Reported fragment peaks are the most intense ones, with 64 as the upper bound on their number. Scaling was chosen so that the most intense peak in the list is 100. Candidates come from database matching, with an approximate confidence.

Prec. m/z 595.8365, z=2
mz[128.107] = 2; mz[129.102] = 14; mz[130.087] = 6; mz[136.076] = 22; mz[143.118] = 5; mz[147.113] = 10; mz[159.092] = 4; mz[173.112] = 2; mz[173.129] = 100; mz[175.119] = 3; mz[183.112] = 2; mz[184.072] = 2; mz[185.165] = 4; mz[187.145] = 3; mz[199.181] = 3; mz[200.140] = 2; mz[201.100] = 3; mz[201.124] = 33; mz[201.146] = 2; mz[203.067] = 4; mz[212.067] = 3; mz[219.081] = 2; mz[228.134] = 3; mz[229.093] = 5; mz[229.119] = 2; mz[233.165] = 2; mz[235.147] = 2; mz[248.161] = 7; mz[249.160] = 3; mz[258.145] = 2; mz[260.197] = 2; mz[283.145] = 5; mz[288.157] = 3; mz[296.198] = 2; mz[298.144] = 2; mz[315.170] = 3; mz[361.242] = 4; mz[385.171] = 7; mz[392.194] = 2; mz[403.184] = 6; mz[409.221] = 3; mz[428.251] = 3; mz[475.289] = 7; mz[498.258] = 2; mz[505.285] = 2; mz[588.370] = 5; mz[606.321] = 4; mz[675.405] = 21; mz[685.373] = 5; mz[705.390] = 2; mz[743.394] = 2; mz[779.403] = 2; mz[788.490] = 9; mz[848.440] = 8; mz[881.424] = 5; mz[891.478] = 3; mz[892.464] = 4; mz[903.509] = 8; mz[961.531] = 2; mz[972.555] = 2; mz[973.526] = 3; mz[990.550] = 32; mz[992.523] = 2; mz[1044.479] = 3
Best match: SLSDISLNLTK
Estimated confidence: almost certain, 99%
Modifications: none
Monoisotopic mass: 1189.6554 Da
Share of listed intensity explained: 68%
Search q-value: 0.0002
Residues the ladder does not order: S1-L2
Interpreted peaks: 147.113: y1 +K; 248.161: y2 +T; 361.242: y3 +L; 475.289: y4 +N; 588.370: y5 +L; 675.405: y6 +S; 788.490: y7 +I; 903.509: y8 +D; 990.550: y9 +S; 201.124: b2 +SL; 288.157: b3 +S; 403.184: b4 +D; 129.102: y1-H2O; 130.087: y1-NH3; 973.526: y9-NH3; 183.112: b2-H2O; 385.171: b4-H2O; 498.258: b5-H2O; 173.129: a2; 200.140: internal LN-CO; 203.067: internal SD; 228.134: internal LN; 229.119: internal DI; 315.170: internal SLN; 428.251: internal ISLN

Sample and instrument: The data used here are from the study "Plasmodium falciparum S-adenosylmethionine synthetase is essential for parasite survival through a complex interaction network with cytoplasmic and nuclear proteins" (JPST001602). Experimental condition: organism: Plasmodium falciparum; strain: NF54; extract: streptavidin pull-down of biotinylated proteins; method: nanoLC-MS/MS Orbitrap Exploris 480 DDA positive mode. Proteins were digested with trypsin. These are HCD spectra.